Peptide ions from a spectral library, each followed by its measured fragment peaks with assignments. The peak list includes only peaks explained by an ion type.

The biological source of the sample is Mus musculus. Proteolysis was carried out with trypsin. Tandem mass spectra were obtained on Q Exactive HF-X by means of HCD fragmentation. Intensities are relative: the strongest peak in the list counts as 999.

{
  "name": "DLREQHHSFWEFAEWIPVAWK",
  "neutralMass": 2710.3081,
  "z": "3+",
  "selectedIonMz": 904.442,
  "data": [[201.123, 289, "a2+"], [268.165, 278, "int PVA"], [333.192, 354, "y2+"], [404.230, 307, "y3+"], [458.721, 193, "b7++"], [493.233, 186, "b8-H2O++"], [502.236, 203, "b8++"], [566.764, 163, "b9-H2O++"], [600.351, 999, "y5+"], [733.329, 547, "b11++"], [779.379, 563, "b6+"], [806.863, 265, "b12++"], [842.388, 241, "b13++"], [898.441, 330, "y14++"], [906.908, 596, "b14++"], [1056.488, 332, "b16++"], [1150.543, 186, "b9+"], [1246.656, 242, "y10+"], [1375.688, 196, "y11+"]]
}
Probability: 99%

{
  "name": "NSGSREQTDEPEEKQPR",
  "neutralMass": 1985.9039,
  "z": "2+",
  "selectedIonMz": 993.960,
  "data": [[175.119, 55, "y1+"], [255.145, 57, "y2-NH3+"], [272.173, 136, "y2+"], [502.236, 53, "b5+"], [528.325, 313, "y4+"], [631.281, 71, "b6+"], [657.370, 167, "y5+"], [883.467, 362, "y7+"], [975.411, 946, "b9+"], [985.449, 999, "precursor-NH3++"], [1012.510, 789, "y8+"], [1104.455, 320, "b10+"], [1330.540, 126, "b12+"], [1459.597, 121, "b13+"]]
}
Probability: 99%

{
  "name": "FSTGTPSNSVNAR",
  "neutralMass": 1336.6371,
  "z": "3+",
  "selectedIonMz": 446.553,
  "data": [[120.081, 999, "immonium F"], [175.119, 616, "y1+"], [207.113, 164, "a2+"], [360.198, 265, "y3+"], [459.267, 119, "y4+"], [546.299, 151, "y5+"], [643.321, 37, "y6-NH3+"], [660.343, 109, "y6+"], [730.346, 41, "y7-NH3+"], [747.374, 65, "y7+"], [826.410, 36, "y8-H2O+"], [827.403, 31, "y8-NH3+"], [844.425, 38, "y8+"]]
}
Probability: 99%

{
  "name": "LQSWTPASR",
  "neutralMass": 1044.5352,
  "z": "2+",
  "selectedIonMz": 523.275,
  "data": [[74.061, 21, "immonium T"], [84.045, 94, "immonium Q-NH3"], [86.097, 999, "immonium L/I"], [175.119, 244, "y1+"], [216.099, 42, "int QS"], [225.123, 198, "b2-NH3+"], [242.150, 365, "b2+"], [311.171, 31, "b3-H2O+"], [329.184, 69, "b3+"], [333.189, 30, "y3+"], [413.210, 57, "y4-NH3+"], [430.241, 310, "y4+"], [457.727, 53, "y8-H2O++"], [458.230, 53, "y8-H2O++ M+1"], [531.288, 144, "y5+"], [699.355, 15, "y6-H2O+"], [717.367, 152, "y6+"], [786.396, 40, "y7-H2O+"], [804.399, 704, "y7+"], [915.430, 68, "y8-NH3+"], [932.455, 25, "y8+"]]
}
Probability: 99%

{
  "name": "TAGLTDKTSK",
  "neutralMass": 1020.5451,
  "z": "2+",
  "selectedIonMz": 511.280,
  "data": [[74.061, 127, "a1+"], [84.081, 185, "immonium K-NH3"], [86.097, 110, "immonium L/I"], [88.041, 58, "immonium D"], [129.103, 345, "y1-H2O+"], [145.097, 999, "a2+"], [147.113, 204, "y1+"], [173.092, 590, "b2+"], [230.114, 378, "b3+"], [234.146, 48, "y2+"], [335.192, 65, "y3+"], [345.179, 52, "int TDK"], [416.234, 70, "y8-H2O++"], [425.239, 229, "y8++"], [460.757, 163, "y9++"], [463.289, 102, "y4+"], [661.359, 47, "y6-H2O+"], [679.362, 324, "y6+"], [792.440, 69, "y7+"], [831.460, 37, "y8-H2O+"], [849.470, 500, "y8+"], [920.509, 45, "y9+"]]
}
Probability: 99%